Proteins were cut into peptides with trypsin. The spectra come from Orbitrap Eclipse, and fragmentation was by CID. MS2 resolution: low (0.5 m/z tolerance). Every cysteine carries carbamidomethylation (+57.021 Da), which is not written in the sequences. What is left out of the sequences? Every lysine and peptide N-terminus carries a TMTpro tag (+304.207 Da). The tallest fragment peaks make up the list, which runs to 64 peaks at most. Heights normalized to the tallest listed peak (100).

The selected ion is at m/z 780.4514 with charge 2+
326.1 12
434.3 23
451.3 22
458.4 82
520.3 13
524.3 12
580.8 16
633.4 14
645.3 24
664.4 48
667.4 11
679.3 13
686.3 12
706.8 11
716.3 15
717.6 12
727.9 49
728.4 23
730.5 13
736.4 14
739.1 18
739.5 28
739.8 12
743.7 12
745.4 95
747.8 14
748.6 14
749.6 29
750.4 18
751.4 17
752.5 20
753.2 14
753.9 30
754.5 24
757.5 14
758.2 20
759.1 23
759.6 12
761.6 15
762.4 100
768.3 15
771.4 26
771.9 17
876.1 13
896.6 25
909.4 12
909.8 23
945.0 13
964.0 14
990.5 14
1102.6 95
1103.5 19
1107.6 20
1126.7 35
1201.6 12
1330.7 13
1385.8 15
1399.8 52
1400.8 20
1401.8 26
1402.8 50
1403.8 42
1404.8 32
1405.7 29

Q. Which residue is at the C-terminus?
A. That is arginine (R).

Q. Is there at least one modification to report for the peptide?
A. Nope.

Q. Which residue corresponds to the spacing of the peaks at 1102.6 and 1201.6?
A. The residue mass of valine (V) is 99.1, which matches the gap of 99.0.

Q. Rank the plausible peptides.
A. ETELPLDVLAR, 99%

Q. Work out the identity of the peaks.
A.
1102.6  b7
458.4  y4
664.4  b3
1126.7  y10
749.6  a4
771.4  p-H2O²⁺
896.6  y8
434.3  b1
1103.5  b7 13C
1385.8  b10
1201.6  b8

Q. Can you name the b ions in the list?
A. b1, b3, b7, b8 and b10.

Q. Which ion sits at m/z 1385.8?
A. You are looking at b10 at m/z 1385.8, which corresponds to the first 10 residues (ETELPLDVLA), charge 1+.